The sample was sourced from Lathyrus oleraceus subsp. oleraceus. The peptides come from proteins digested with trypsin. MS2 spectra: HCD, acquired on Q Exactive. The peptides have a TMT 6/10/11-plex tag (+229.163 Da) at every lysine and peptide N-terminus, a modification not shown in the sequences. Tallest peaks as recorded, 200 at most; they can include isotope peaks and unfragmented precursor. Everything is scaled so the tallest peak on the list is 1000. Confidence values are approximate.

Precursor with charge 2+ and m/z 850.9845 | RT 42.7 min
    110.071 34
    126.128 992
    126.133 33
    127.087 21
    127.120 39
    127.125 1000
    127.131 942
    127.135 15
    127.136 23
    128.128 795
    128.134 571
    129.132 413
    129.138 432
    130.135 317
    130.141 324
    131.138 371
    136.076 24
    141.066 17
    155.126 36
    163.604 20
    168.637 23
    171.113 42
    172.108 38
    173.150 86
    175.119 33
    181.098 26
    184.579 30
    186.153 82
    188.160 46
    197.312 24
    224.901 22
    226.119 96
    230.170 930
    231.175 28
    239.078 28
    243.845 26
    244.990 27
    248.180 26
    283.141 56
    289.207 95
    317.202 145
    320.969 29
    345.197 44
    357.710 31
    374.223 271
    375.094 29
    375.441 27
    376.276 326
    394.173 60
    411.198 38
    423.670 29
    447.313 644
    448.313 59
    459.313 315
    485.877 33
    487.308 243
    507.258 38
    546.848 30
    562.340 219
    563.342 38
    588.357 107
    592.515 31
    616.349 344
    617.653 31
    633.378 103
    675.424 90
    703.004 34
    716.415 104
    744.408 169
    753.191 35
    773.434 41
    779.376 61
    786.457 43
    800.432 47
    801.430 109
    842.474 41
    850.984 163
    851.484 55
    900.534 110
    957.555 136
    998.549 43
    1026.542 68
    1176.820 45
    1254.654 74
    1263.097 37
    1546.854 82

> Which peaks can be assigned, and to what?
  376.276 y1
  447.313 y2
  562.340 y3
  675.424 y4
  900.534 y6
  957.555 y7
  317.202 b1
  374.223 b2
  487.308 b3
  616.349 b4
  744.408 b5
  801.430 b6
  1026.542 b8
  1254.654 b10
  786.457 y5-NH3
  289.207 a1
  459.313 a3
  588.357 a4
  716.415 a5
  773.434 a6
  998.549 a8
  842.474 parent-NH3(2+)
  850.984 parent(2+)
  171.113 internal GI
  226.119 internal PQ
  283.141 internal QGP
  411.198 internal QGPQ
  230.170 whole tag
  126.128 reporter ion
  126.133 reporter ion
  127.120 reporter ion
  127.125 reporter ion
  127.131 reporter ion
  127.135 reporter ion
  127.136 reporter ion
  128.128 reporter ion
  128.134 reporter ion
  129.132 reporter ion
  129.138 reporter ion
  130.135 reporter ion
  130.141 reporter ion
  131.138 reporter ion
  231.175 whole tag+i
  448.313 y2+i
  563.342 y3+i
  851.484 parent(2+)+i

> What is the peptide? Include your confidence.
1. SGIEQGPQIDAK | 99%

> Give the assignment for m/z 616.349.
At m/z 616.349: b4, corresponding to the first 4 residues (SGIE), charge 1+.

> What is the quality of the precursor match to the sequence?
+2.0 ppm, based on a calculated m/z of 850.9828.